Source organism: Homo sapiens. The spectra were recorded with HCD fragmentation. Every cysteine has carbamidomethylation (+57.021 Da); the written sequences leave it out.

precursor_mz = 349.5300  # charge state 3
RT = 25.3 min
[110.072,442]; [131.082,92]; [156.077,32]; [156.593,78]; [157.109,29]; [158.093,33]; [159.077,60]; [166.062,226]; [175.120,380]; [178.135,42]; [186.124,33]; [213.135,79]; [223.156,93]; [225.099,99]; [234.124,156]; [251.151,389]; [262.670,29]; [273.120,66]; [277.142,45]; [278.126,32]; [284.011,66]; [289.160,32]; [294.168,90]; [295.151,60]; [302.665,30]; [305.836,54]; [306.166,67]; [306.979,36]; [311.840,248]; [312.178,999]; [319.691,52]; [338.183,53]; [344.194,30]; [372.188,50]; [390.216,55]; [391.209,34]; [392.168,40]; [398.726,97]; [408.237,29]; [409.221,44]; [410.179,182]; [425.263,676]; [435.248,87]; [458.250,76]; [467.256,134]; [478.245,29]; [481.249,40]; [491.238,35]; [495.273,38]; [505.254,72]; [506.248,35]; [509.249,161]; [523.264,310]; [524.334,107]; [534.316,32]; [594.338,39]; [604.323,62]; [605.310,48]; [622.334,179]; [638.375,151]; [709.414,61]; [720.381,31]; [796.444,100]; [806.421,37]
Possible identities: {"IHSANVLHR": 0.90}
Modified residues: none; Monoisotopic mass: 1045.5781 Da; Error: -9.5 ppm; Share of listed intensity explained: 81%; Bond coverage: 8 of 8; Precursor neutral mass: 1045.568 Da
Assigned peaks: y1 at 175.120 | y2 at 312.178 | y2++ at 156.593 | y3 at 425.263 | y3++ at 213.135 | y4 at 524.334 | y4++ at 262.670 | y5 at 638.375 | y5++ at 319.691 | y6 at 709.414 | y7 at 796.444 | y7++ at 398.726 | y8++ at 467.256 | y8+++ at 311.840 | b2 at 251.151 | b3 at 338.183 | b4 at 409.221 | b5 at 523.264 | b6 at 622.334 | y1-H2O at 157.109 | y1-NH3 at 158.093 | y2-H2O at 294.168 | y2-NH3 at 295.151 | y3-NH3 at 408.237 | y7-NH3++ at 390.216 | y8-H2O++ at 458.250 | b4-H2O at 391.209 | b5-H2O at 505.254 | b6-H2O at 604.323 | b6-NH3 at 605.310 | b6-H2O++ at 302.665 | a2 at 223.156 | a5 at 495.273 | a6 at 594.338 | SA-CO internal at 131.082 | SA internal at 159.077 | HS internal at 225.099 | SAN internal at 273.120 | SANV internal at 372.188 | HSAN internal at 410.179 | imm(H) at 110.072